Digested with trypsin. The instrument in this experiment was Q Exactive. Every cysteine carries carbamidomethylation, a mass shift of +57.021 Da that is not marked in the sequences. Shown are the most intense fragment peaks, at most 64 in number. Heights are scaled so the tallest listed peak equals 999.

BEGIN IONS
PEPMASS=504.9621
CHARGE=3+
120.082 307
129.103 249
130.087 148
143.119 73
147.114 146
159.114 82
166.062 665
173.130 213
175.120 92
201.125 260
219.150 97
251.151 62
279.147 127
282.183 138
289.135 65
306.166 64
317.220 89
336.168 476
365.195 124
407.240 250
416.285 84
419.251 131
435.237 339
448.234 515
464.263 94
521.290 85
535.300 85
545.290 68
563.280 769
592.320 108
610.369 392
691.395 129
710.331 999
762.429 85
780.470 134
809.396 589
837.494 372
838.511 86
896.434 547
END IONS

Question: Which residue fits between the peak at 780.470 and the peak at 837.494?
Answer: The two peaks differ by 57.024; this matches glycine (G), residue mass 57.021.

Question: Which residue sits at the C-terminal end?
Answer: K = lysine.

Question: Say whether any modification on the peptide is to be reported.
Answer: Yep: formylation on the N-terminus.

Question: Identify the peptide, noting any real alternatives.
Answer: [+27.9949]-HLGVAGLGGLGHVAVK (90%)

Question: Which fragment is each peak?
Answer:
- y1, 147.114
- y3, 317.220
- y3++, 159.114
- y4, 416.285
- y6, 610.369
- y8, 780.470
- y9, 837.494
- y9++, 419.251
- b1, 166.062
- b2, 279.147
- b3, 336.168
- b4, 435.237
- y1-H2O, 129.103
- y1-NH3, 130.087
- b6-H2O, 545.290
- a2, 251.151
- a4, 407.240
- int(GLGH), 365.195

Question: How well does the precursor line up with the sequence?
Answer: The expected m/z is 504.9597, making the error +4.8 ppm.

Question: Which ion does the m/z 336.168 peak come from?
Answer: The ion observed at m/z 336.168 is b3. It represents the first 3 residues (HLG), charge 1+.

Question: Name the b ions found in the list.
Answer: b1, b2, b3 and b4.

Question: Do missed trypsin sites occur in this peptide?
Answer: None present.